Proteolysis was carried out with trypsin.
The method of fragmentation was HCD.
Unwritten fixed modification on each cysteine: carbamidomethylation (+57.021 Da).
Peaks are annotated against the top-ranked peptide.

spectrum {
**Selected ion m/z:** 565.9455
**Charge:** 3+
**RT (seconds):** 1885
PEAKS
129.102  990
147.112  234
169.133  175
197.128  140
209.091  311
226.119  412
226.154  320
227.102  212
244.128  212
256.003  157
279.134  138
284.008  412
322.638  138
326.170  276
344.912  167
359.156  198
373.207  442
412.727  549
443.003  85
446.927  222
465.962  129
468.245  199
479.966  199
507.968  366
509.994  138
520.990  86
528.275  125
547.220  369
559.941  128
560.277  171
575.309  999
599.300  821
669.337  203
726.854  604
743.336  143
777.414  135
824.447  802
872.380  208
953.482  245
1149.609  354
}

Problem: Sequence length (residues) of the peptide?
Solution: Residues: 15.

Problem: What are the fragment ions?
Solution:
m/z 129.10: y1-H2O
m/z 147.11: y1
m/z 169.13: int. PV-CO
m/z 197.13: int. PV
m/z 226.12: b2-H2O
m/z 226.15: int. PK
m/z 227.10: b2-NH3
m/z 244.13: b2
m/z 322.64: b6²⁺
m/z 326.17: int. PVE
m/z 359.16: b3
m/z 373.21: y3
m/z 412.73: y7²⁺
m/z 468.25: y8-H2O²⁺
m/z 547.22: b5
m/z 559.94: p-H2O³⁺
m/z 560.28: p-H2O³⁺ M+1
m/z 575.31: y10²⁺
m/z 599.30: y5
m/z 669.34: y12²⁺
m/z 726.85: y13²⁺
m/z 743.34: b7
m/z 824.45: y7
m/z 872.38: b8
m/z 953.48: y8
m/z 1149.61: y10

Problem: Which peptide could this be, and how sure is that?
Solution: DKN(+0.98)GMPVEPKPEPEK
Assignment confidence: 0.99